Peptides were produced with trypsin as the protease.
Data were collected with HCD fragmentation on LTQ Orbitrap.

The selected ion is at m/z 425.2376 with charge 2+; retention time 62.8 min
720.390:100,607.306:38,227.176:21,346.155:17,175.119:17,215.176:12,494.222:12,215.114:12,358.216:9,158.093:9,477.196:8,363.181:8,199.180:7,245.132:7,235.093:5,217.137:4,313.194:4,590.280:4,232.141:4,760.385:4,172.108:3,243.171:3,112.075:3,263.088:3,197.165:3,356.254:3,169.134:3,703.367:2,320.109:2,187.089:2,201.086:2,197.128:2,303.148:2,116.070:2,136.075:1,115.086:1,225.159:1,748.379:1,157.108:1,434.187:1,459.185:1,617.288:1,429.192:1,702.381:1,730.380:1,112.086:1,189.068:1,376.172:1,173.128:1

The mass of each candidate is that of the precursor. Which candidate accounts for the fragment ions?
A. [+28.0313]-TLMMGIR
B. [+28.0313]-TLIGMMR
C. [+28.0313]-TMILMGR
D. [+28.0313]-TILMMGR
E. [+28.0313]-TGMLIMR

Result: D, [+28.0313]-TILMMGR. b and y ions matched to peaks: 4 for A, 6 for B, 4 for C, 8 for D and 2 for E.

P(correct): 90%
Peak annotations: 112.086 immonium R-NH3, 157.108 y1-H2O, 158.093 y1-NH3, 175.119 y1, 189.068 int. MG, 199.180 int. IL-CO, 215.114 y2-NH3, 215.176 a2, 217.137 int. LM-CO, 225.159 b2-H2O, 227.176 int. IL, 232.141 y2, 235.093 int. MM-CO, 243.171 b2, 245.132 int. LM, 263.088 int. MM, 320.109 int. MMG, 346.155 y3-NH3, 356.254 b3, 358.216 int. ILM, 363.181 y3, 376.172 int. LMM, 477.196 y4-NH3, 494.222 y4, 590.280 y5-NH3, 607.306 y5, 703.367 y6-NH3, 720.390 y6